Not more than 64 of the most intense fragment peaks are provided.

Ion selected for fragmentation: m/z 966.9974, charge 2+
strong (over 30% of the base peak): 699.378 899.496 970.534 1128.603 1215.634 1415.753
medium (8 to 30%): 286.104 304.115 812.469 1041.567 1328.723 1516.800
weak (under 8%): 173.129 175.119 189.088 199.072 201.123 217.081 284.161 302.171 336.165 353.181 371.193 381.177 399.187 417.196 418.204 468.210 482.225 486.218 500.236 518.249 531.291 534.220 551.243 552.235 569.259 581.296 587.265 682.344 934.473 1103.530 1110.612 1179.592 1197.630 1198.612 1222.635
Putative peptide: SESLTSISSAASLPALNER
Confidence: confident, 99%
Mods: none | Error: +0.1 ppm | Bonds covered: 15 of 18 | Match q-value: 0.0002 | Source protein: Nucleoporin NUP188 homolog (LOC113496510, A0A7E5VTB5) | Location: 1603-1621 | Protein's organism: Trichoplusia ni
Matched peaks:
173.129	internal SL-CO
175.119	y1
189.088	a2
199.072	b2-H2O
201.123	internal SL
217.081	b2
284.161	internal SLT-H2O
286.104	b3-H2O
302.171	internal SLT
304.115	b3
399.187	b4-H2O
417.196	b4
418.204	y3
500.236	b5-H2O
518.249	b5
531.291	y4
587.265	b6-H2O
682.344	y6-NH3
699.378	y6
812.469	y7
899.496	y8
970.534	y9
1041.567	y10
1103.530	b12-H2O
1128.603	y11
1197.630	y12-H2O
1198.612	y12-NH3
1215.634	y12
1328.723	y13
1415.753	y14
1516.800	y15

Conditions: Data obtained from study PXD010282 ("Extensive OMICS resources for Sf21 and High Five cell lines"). Species in the dataset: Spodoptera frugiperda and Trichoplusia ni. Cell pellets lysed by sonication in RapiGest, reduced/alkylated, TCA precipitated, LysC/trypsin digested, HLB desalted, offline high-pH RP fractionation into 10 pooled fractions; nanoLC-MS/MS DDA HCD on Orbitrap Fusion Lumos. Sample conditions: strain: High Five; material: cells; extract: tryptic peptides, high pH reversed-phase prefractionated; method: MaxQuant Andromeda peak list, HCD FTMS. The digesting enzyme was trypsin. Charge deconvolution was applied to those fragments whose charge was readable.